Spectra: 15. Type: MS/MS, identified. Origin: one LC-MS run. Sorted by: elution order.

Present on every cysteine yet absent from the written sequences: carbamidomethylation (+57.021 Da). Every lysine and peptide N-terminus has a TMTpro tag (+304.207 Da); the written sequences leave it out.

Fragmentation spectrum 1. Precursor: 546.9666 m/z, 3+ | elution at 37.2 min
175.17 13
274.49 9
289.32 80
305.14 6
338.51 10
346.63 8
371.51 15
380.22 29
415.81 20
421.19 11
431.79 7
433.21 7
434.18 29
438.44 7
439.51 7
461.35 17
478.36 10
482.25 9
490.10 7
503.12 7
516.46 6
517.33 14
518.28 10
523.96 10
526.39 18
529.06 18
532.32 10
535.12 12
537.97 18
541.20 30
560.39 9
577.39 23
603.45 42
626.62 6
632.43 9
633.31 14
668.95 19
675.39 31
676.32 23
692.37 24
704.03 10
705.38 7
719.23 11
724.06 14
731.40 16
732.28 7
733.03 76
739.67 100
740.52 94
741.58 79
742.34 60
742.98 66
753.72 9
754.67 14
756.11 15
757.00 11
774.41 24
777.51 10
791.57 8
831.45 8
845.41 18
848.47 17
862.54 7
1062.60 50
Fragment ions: y1 +R 175.17, y3 +FR 478.36, y4 +V 577.39, y4++ 289.32, y5 +D 692.37, y5++ 346.63, y6 +V 791.57, y7 +A 862.54, y7++ 431.79, y8++ +T 482.25, y10++ +NQ 603.45, b1 +E 434.18, b4 +NQT 777.51, b5 +A 848.47, b7 +VD 1062.60, b10++ +VFR 733.03, y6-NH3 774.41, b5-NH3 831.45, b5-H2O++ 415.81, b10-H2O++ 724.06, parent-H2O+++ 541.20
Suggested sequence: ENQTAVDVFRR
Confidence in the match: secure, 99%
Modified residues: only the fixed ones
Mass error: -1.9 ppm
Species: Homo sapiens
Measured neutral mass: 1637.878 Da

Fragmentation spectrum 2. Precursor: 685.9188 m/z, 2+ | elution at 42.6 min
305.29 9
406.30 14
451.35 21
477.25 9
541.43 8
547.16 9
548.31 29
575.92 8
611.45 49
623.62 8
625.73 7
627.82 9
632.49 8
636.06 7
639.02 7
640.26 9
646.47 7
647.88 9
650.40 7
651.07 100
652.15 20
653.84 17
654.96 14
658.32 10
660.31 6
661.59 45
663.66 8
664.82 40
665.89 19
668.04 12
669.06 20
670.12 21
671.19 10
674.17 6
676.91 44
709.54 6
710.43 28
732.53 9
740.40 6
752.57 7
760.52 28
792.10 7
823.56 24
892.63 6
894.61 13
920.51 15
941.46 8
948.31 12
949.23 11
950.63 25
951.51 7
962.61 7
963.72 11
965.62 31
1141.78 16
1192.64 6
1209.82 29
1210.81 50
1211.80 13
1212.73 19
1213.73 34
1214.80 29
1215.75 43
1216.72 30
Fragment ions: y1 +K 451.35, y2 +C 611.45, y3 +V 710.43, y4 +L 823.56, y5 +A 894.61, y6 +A 965.62, b1 +T 406.30, b2 +A 477.25, b3 +A 548.31, b4 +L 661.59, b5 +V 760.52, b6 +C 920.51, a5 732.53, a6 892.63, parent-H2O++ 676.91
Suggested sequence: TAALVCK
Confidence in the match: secure, 99%
Modified residues: only the fixed ones
Mass error: -1.3 ppm
Species: Homo sapiens
Measured neutral mass: 1369.823 Da

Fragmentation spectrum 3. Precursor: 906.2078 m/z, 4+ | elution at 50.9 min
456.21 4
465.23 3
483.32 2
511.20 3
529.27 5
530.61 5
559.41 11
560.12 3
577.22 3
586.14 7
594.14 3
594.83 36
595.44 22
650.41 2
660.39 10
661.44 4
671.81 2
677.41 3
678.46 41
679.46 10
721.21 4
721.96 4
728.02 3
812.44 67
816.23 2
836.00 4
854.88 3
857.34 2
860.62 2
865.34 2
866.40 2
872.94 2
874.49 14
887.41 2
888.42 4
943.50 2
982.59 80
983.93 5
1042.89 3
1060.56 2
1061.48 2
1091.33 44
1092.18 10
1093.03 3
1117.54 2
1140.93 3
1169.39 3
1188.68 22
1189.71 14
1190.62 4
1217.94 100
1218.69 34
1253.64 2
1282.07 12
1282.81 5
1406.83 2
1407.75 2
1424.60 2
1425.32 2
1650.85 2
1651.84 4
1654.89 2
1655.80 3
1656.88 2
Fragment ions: y25++ 1091.33, y26++ +V 1140.93, y27++ +G 1169.39, y28++ +P 1217.94, y28+++ 812.44, y30++ +GA 1282.07, y34+++ 982.59, b4 678.46, b8 1060.56, b9 +G 1117.54, b10 +A 1188.68, b10++ 594.83, y18-NH3 1654.89, b4-H2O 660.39, b3-H2O or b9++ 559.41, b4 13C 679.46, b8 13C 1061.48, b10 13C 1189.71, y18-NH3 13C 1655.80
Suggested sequence: QSGTPPGMGAPGVPGAAGVGGAGGREPSTASGGGQLNR
Confidence in the match: probable, 90%
Modified residues: only the fixed ones
Mass error: -0.5 ppm
Species: Homo sapiens
Measured neutral mass: 3620.802 Da

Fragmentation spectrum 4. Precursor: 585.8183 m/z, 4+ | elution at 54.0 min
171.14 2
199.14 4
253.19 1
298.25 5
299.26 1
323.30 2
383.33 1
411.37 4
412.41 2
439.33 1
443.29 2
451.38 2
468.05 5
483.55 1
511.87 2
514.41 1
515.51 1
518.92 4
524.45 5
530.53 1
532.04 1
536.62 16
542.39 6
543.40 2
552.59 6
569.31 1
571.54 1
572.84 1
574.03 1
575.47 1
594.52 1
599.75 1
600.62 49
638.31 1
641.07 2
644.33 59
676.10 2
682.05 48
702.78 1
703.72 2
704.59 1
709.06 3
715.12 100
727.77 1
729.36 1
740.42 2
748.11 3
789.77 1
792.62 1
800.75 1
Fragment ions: y1 +K 451.38, y3 +CE 740.42, y5++ +GH 468.05, y6++ +L 524.45, y11++ 748.11, y12-H2O+++ 536.62
Suggested sequence: VVVLMGSTSDLGHCEK
Confidence in the match: secure, 98%
Modified residues: only the fixed ones
Mass error: -1.4 ppm
Species: Homo sapiens
Measured neutral mass: 2339.244 Da

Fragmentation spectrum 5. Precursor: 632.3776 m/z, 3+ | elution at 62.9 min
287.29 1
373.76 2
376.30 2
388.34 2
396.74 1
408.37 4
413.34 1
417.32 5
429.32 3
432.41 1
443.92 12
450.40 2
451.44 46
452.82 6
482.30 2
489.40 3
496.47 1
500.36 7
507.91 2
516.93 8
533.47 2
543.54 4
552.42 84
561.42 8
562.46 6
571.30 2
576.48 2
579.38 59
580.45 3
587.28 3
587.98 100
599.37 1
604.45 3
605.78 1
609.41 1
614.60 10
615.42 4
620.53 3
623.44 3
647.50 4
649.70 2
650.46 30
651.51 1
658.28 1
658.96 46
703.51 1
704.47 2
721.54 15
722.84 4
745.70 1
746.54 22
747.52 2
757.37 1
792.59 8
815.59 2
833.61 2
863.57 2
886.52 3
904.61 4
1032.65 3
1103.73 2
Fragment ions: y1 +K 451.44, y2 +Q 579.38, y3 +A 650.46, y4 +A 721.54, y5 +A 792.59, b2 +AL 489.40, b4 +SA 647.50, b5 +V 746.54, b6 +S 833.61, b7 +A 904.61, b7++ 452.82, b8 +Q 1032.65, b8++ 516.93, b9 +A 1103.73, b9++ 552.42, b10++ +A 587.98, b11++ +A 623.44, b12++ +A 658.96, y2-H2O 561.42, b6-H2O 815.59, b7-H2O 886.52, b7-H2O++ 443.92, b9-H2O++ 543.54, b11-H2O++ 614.60, y2 13C 580.45, y3 13C 651.51, b5 13C 747.52
Suggested sequence: ALSAVSAQAAAAQK
Confidence in the match: secure, 99%
Modified residues: only the fixed ones
Mass error: -1.2 ppm
Species: Homo sapiens
Measured neutral mass: 1894.111 Da

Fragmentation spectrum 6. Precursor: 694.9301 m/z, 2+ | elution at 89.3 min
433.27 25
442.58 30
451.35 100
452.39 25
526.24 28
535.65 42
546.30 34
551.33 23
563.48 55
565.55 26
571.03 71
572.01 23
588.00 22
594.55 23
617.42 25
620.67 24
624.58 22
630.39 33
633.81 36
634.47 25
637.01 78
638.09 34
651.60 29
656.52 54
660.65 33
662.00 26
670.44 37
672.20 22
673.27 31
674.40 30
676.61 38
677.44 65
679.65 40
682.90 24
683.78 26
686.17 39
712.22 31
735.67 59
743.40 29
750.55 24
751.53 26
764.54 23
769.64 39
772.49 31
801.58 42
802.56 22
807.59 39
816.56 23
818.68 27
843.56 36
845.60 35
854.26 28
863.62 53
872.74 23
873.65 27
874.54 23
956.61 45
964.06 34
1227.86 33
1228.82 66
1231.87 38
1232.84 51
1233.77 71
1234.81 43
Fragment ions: y7 772.49, y8 +A 843.56, y9 +L 956.61, b1 +Q 433.27, b2 +L 546.30, b3 +A 617.42, b5 +AL 801.58, b4-H2O 670.44, parent-H2O++ 686.17, b5 13C 802.56
Suggested sequence: QLAALTQAIR
Confidence in the match: probable, 90%
Modified residues: only the fixed ones
Mass error: -1.1 ppm
Species: Homo sapiens
Measured neutral mass: 1387.846 Da

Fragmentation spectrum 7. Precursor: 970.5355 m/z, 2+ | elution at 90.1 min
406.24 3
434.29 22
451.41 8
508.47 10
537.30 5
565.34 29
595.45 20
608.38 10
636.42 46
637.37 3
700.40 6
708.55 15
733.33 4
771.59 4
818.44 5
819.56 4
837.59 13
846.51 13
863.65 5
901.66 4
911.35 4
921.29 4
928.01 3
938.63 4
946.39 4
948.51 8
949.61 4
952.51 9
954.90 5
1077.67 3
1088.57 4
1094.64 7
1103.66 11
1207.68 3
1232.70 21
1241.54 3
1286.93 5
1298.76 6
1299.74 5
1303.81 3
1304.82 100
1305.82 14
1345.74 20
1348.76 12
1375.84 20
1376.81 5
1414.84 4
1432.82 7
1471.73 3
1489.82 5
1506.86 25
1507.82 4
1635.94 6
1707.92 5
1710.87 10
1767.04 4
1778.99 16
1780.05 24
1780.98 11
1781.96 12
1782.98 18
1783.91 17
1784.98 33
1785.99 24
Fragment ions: y1 +K 451.41, y2 +G 508.47, y3 +S 595.45, y4 +L 708.55, y5 +E 837.59, y7 +QE 1094.64, y8 +L 1207.68, y9 +P 1304.82, y10 +A 1375.84, y11 +M 1506.86, b1 +E 434.29, b2 +M 565.34, b3 +A 636.42, b4 +P 733.33, b5 +L 846.51, b7 +QE 1103.66, b8 +E 1232.70, b9 +L 1345.74, b10 +S 1432.82, y6-H2O 948.51, y7-NH3 1077.67, y9-H2O 1286.93, b10-H2O 1414.84, b11-H2O 1471.73, a1 406.24, a2 537.30, a3 608.38, b3 13C 637.37, y9 13C 1305.82, y10 13C 1376.81, y11 13C 1507.82
Suggested sequence: EMAPLQEELSGK
Confidence in the match: secure, 99%
Modified residues: only the fixed ones
Mass error: -0.9 ppm
Species: Homo sapiens
Measured neutral mass: 1939.056 Da

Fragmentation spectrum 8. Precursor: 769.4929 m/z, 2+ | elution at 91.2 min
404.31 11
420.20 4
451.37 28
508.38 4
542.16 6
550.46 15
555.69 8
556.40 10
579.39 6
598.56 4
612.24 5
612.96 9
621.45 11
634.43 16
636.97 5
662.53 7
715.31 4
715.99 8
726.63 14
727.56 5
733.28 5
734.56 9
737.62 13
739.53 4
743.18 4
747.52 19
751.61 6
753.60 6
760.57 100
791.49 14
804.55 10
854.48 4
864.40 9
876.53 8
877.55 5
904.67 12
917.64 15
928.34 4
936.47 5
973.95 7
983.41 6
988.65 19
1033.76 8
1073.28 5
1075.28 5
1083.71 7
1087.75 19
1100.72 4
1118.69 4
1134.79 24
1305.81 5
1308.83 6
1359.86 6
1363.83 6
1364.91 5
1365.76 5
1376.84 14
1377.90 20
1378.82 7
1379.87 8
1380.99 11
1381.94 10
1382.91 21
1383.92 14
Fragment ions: y1 +K 451.37, y2 +V 550.46, y3 +A 621.45, y4 +L 734.56, y5 +G 791.49, y6 +L 904.67, y7 +E 1033.76, y8 +T 1134.79, b1 +V 404.31, b3 +TE 634.43, b4 +L 747.52, b5 +G 804.55, b6 +L 917.64, b7 +A 988.65, b8 +V 1087.75, parent-H2O++ 760.57
Suggested sequence: VTELGLAVK
Confidence in the match: secure, 99%
Modified residues: only the fixed ones
Mass error: -1.5 ppm
Species: Homo sapiens
Measured neutral mass: 1536.971 Da

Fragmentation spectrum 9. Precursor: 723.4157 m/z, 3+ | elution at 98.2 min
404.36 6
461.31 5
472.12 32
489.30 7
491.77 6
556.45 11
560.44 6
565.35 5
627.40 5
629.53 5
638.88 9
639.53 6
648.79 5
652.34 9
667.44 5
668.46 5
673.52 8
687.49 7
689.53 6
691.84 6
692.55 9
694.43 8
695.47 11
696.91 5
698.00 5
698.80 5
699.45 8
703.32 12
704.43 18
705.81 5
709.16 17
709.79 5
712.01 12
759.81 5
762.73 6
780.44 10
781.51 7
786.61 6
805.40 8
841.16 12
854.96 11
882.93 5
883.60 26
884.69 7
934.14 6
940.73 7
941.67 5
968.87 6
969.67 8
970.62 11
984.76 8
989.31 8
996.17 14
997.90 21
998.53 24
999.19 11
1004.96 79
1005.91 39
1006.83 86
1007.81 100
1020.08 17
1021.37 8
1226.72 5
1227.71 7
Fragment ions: y5 461.31, y6 +V 560.44, y7 +I 673.52, y8 +L 786.61, y9++ +R 472.12, y14++ 694.43, b3 +VYT 668.46, b8++ 556.45, b9 +D 1226.72, b10++ +R 691.84, b13++ +LIV 854.96, b17++ 997.90
Suggested sequence: VYTLSVSGDRLIVGTAGR
Confidence in the match: probable, 90%
Modified residues: only the fixed ones
Mass error: -1.5 ppm
Species: Homo sapiens
Measured neutral mass: 2167.225 Da

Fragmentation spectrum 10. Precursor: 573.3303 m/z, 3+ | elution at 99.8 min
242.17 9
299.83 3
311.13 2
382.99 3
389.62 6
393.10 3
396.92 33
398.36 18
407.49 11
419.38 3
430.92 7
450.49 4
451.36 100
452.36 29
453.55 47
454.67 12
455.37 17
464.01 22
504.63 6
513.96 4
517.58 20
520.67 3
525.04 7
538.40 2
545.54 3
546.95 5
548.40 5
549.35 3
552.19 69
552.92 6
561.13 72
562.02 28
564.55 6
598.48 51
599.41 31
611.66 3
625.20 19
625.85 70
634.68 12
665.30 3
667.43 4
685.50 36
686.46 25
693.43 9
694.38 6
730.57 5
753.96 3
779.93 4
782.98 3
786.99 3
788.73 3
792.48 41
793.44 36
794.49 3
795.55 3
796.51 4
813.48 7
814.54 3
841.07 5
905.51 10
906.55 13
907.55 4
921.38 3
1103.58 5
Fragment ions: y1 +K 451.36, y2 +F 598.48, y2++ 299.83, y3 +S 685.50, y4 +Q 813.48, y4++ 407.49, y5++ +L 464.01, b3 +DCL 693.43, b4 +V 792.48, b4++ 396.92, b5 +L 905.51, b5++ 453.55, b6++ +Q 517.58, b7++ +S 561.13, b8++ +F 634.68, y3-H2O 667.43, y4-NH3 796.51, y4-H2O++ 398.36, b7-NH3 1103.58, a2 or b7-H2O++ 552.19, y1 13C 452.36, y4 13C 814.54
Suggested sequence: DCLVLQSFK
Confidence in the match: secure, 99%
Modified residues: only the fixed ones
Mass error: -2.3 ppm
Measured neutral mass: 1716.969 Da

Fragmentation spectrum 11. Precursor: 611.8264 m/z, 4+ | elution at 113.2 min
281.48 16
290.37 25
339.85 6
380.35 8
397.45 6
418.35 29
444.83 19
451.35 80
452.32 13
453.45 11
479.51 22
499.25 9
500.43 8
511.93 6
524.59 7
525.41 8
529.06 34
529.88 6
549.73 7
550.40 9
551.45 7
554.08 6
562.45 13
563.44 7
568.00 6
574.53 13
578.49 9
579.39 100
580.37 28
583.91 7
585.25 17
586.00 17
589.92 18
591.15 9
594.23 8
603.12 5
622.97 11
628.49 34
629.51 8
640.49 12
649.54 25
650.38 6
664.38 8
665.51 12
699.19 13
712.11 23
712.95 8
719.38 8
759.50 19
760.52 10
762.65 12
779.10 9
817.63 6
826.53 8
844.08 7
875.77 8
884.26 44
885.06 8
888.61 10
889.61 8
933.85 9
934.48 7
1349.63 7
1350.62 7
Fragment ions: y1 +K 451.35, y2 +Q 579.39, y2++ 290.37, y3++ +V 339.85, y4++ +D 397.45, y6++ +TQ 511.93, y7++ +M(ox) 585.25, y8++ +Q 649.54, y9++ +V 699.19, y10++ +C 779.10, b1 +L 418.35, b3 +PL 628.49, b4 +M 759.50, b5 +E 888.61, b5++ 444.83, b7++ +CV 574.53, b9++ +QM(ox) 712.11, b10++ +T 762.65, b11++ +Q 826.53, b12++ +D 884.26, b13++ +V 933.85, y2-NH3 562.45, y8-H2O++ 640.49, b11-H2O++ 817.63, y1 13C 452.32, y2-NH3 13C 563.44, y2 13C 580.37, b4 13C 760.52
Suggested sequence: LPLMECVQM(ox)TQDVQK
Confidence in the match: secure, 99%
Modified residues: oxidation on M9
Mass error: -0.2 ppm
Species: Homo sapiens
Measured neutral mass: 2443.276 Da

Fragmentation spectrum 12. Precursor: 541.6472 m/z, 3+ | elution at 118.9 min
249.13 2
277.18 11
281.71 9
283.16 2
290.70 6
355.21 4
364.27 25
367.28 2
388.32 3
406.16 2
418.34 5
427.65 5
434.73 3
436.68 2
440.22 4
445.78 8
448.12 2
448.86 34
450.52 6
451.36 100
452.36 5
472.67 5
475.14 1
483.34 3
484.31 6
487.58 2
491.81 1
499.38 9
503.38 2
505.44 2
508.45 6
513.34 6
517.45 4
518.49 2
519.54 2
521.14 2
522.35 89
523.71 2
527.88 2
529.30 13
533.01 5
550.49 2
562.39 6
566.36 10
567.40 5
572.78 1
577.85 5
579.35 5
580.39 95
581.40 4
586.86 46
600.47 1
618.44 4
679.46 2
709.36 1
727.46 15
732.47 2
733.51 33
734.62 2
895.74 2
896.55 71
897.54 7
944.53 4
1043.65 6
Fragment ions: y1 +K 451.36, y2 +E 580.39, y2++ 290.70, y3 +F 727.46, y3++ 364.27, y4++ +Y 445.78, b1 +L 418.34, b2 +S 505.44, b3 +L 618.44, b4 +D 733.51, b5 +Y 896.55, b5++ 448.86, b6 +F 1043.65, b6++ 522.35, b7++ +E 586.86, y2-H2O 562.39, y2-H2O++ 281.71, b6-H2O++ 513.34, b7-H2O++ 577.85, y1 13C 452.36, y2 13C 581.40, b4 13C 734.62, b5 13C 897.54
Suggested sequence: LSLDYFEK
Confidence in the match: secure, 99%
Modified residues: only the fixed ones
Mass error: -0.9 ppm
Species: Homo sapiens
Measured neutral mass: 1621.920 Da

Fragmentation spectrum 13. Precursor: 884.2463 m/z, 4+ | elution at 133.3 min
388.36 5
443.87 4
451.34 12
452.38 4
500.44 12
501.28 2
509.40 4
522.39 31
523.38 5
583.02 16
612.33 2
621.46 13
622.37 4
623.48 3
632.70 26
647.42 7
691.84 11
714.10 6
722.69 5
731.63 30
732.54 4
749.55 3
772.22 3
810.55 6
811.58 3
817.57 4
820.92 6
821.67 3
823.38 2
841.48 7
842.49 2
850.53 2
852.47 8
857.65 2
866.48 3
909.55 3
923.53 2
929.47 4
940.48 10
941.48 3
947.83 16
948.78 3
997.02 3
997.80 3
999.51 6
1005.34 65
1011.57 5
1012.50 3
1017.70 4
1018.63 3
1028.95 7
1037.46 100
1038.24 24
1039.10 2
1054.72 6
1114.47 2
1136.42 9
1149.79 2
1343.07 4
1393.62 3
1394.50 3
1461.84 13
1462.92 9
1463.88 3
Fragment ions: y1 +K 451.34, y2 +A 522.39, y3 +V 621.46, y4 +Q 749.55, y5 +T 850.53, y11 1461.84, y12++ +K 947.83, y13++ +V 997.02, y14++ +D 1054.72, y15++ +Y 1136.42, b6 817.57, b8 +SI 1017.70, b9++ +F 583.02, b14++ 1037.46, b17++ +PGA 1149.79, y11++ or y4-H2O 731.63, y1 13C 452.38, y2 13C 523.38, y3 13C 622.37, b8 13C 1018.63, y11 13C 1462.92
Suggested sequence: ATGSPVSIFVYDVKPGAEEQTQVAK
Confidence in the match: secure, 99%
Modified residues: only the fixed ones
Mass error: -1.1 ppm
Species: Homo sapiens
Measured neutral mass: 3532.956 Da

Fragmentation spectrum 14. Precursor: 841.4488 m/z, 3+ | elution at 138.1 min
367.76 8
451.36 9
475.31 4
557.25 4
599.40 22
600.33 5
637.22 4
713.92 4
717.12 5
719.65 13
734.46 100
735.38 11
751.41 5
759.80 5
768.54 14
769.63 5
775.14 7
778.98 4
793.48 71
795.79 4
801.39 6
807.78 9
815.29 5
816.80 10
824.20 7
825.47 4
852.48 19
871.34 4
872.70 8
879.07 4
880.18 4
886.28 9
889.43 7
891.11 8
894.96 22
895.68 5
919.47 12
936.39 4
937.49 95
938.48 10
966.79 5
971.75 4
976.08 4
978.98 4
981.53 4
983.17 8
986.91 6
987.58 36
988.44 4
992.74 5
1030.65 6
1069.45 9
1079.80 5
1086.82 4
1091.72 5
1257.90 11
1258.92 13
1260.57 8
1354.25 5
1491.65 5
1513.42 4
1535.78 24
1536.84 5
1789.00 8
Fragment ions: y1 +K 451.36, y3 +PW 734.46, y3++ 367.76, y6 +PGV 987.58, y11++ 793.48, b5 751.41, b6 +W 937.49, b9 +PPE 1260.57, b11 +FQ 1535.78, b11++ 768.54, b12++ +P 816.80, b14 +GV 1789.00, b14++ 894.96, b6-H2O 919.47, b12-H2O++ 807.78, y12++ or b14-H2O++ 886.28, y3 13C 735.38, b6 13C 938.48, y6 13C 988.44, b11 13C 1536.84
Suggested sequence: SSNASWPPEFQPGVPWK
Confidence in the match: probable, 90%
Modified residues: only the fixed ones
Mass error: -0.2 ppm
Species: Homo sapiens
Measured neutral mass: 2521.325 Da

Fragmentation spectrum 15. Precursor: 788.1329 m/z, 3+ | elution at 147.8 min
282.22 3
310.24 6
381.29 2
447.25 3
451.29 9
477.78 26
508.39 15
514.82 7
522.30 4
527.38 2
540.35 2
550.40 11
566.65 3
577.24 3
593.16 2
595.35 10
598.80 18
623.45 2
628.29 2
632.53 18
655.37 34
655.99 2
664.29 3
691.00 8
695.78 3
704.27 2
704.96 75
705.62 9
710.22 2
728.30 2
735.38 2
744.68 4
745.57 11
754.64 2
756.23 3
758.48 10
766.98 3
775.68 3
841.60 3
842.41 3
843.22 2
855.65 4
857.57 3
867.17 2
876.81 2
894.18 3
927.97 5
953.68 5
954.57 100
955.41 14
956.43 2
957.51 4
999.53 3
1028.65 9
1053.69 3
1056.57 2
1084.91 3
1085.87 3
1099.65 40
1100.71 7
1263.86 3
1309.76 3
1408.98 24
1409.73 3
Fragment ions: y1 +K 451.29, y2 +G 508.39, y3 +S 595.35, y4 +Y 758.48, y5 +V 857.57, y6 +P 954.57, y6++ 477.78, y7 +V 1053.69, y7++ 527.38, y9 +PL 1263.86, y9++ 632.53, y14++ 867.17, b4 745.57, b7 +PGE 1028.65, b8 +A 1099.65, b8++ 550.40, b9++ +P 598.80, b10 +L 1309.76, b10++ 655.37, b11 +V 1408.98, b11++ 704.96, y6 13C 955.41, b8 13C 1100.71
Suggested sequence: LVLDPGEAPLVPVYSGK
Confidence in the match: secure, 99%
Modified residues: only the fixed ones
Mass error: -1.5 ppm
Species: Homo sapiens
Measured neutral mass: 2361.377 Da

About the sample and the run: The biological source of the sample is Homo sapiens. Experimental condition: strain: HEK293T; material: cell lysate, soluble fraction after heating; treatment: thermal gradient 42-62 °C (PISA); fraction: 2. The peptides come from proteins digested with trypsin. Fragmentation was carried out by CID, with Orbitrap Eclipse as the instrument. Fragment masses are of low resolution, good to about 0.5 m/z.